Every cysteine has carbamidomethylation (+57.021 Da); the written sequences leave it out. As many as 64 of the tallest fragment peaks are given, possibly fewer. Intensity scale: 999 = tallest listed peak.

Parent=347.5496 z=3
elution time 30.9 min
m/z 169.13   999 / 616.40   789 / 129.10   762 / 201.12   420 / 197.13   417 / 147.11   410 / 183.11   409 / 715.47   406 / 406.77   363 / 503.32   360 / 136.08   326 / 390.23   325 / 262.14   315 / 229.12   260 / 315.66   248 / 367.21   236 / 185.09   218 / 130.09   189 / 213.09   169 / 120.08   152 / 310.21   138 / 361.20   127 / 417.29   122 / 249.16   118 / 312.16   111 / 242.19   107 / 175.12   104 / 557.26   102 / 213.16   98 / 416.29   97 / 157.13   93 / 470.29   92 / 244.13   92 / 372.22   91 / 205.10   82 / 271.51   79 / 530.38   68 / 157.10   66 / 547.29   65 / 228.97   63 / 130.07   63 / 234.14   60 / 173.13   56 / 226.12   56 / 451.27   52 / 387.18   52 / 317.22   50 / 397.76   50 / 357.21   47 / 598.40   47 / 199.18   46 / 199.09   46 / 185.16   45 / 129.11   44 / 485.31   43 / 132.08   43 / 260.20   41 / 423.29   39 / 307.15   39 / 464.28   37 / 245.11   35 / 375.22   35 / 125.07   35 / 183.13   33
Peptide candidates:
1) LDPVLLKDK, almost certain, 99%
Molecular formula: C48H85N11O14 | Theoretical neutral mass: 1039.6277 Da | Precursor mass error: -0.7 ppm | Share of listed intensity explained: 51% | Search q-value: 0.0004
Peak assignments: y1 = 147.11, y2 = 262.14, y3 = 390.23, y4 = 503.32, y5 = 616.40, y6 = 715.47, y7 2+ = 406.77, y7 3+ = 271.51, y8 2+ = 464.28, b2 = 229.12, y1-H2O = 129.10, y1-NH3 = 130.09, y2-H2O = 244.13, y2-NH3 = 245.11, y3-H2O = 372.22, y4-H2O = 485.31, y7-H2O 2+ = 397.76, a2 = 201.12, PVL internal = 310.21, DPV internal = 312.16, LKD internal = 357.21, PVLL internal = 423.29, LLKD internal = 470.29

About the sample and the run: Sample conditions: organism: Metallosphaera javensis and Candidatus Micrarchaeota ARM-1; material: whole cells; treatment: co-culture with symbiont ARM-1. enzyme=trypsin. Data were collected with HCD fragmentation on Orbitrap Exploris 480.